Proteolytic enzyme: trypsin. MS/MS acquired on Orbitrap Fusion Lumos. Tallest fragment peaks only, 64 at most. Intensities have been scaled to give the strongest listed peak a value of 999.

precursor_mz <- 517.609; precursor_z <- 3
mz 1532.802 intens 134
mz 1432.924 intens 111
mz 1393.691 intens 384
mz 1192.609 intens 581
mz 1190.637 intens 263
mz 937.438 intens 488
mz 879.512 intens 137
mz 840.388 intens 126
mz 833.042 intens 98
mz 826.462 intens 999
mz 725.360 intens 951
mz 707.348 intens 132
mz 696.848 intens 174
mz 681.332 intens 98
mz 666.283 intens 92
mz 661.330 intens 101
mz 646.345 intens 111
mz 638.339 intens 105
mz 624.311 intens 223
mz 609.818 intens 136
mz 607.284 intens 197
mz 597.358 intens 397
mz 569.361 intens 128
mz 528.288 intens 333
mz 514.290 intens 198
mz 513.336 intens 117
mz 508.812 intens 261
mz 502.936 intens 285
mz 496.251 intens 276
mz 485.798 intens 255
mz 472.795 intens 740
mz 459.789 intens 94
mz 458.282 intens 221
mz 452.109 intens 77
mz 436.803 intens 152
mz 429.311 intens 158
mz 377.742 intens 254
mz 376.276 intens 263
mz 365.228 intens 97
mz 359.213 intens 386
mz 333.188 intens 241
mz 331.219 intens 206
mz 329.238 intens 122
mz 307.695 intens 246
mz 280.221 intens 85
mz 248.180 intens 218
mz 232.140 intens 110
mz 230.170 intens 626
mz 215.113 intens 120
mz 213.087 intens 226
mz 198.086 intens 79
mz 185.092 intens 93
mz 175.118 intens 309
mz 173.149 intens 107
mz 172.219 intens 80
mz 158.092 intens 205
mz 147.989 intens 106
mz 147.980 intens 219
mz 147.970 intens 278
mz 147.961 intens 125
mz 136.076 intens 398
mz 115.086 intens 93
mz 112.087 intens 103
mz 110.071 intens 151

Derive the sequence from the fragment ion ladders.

The precursor is at m/z 517.609, its charge is 3+, and its neutral mass is 1549.805 Da.

y ladder, read from the C-terminal end, beginning with water plus a proton (19.018):
y1 175.118: +156.100 = R
y2 232.140: +57.022 = G
y3 333.188: +101.048 = T
y4 496.251: +163.063 = Y
y5 624.311: +128.060 = Q
y6 725.360: +101.049 = T
y7 840.388: +115.028 = D
y8 937.438: +97.050 = P
y10 1192.609: +255.171 = a gap (could be R + V, in either order)
Interval from the last y ion to the full peptide (MH+): 358.20 = E with the terminal +229.16

Here is the b series, read from the N-terminus and starting from a proton (1.007):
b1 359.213: +358.206 = E with the terminal +229.16
b2 458.282: +99.069 = V
b ion 826.462: +368.180 = a gap (residues unknown)

Across the two ladders, b 458.282 to the complement of y 937.438: 156.10 = R

Match = [TMT6plex]-EVRPDTQYTGR, mass (calc.) = 1549.805 Da.

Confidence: 0.99
Ion assignments: 112.087 -> R-NH3 immonium, 136.076 -> Y immonium, 158.092 -> y1-NH3, 175.118 -> y1, 185.092 -> internal PD-CO, 213.087 -> internal PD, 215.113 -> y2-NH3, 230.170 -> intact tag, 232.140 -> y2, 307.695 -> b3++, 331.219 -> a1, 333.188 -> y3, 359.213 -> b1, 458.282 -> b2, 496.251 -> y4, 528.288 -> b7++, 597.358 -> b3-NH3, 607.284 -> y5-NH3, 609.818 -> b8++, 624.311 -> y5, 707.348 -> y6-H2O, 725.360 -> y6, 826.462 -> b5, 840.388 -> y7, 937.438 -> y8, 1192.609 -> y10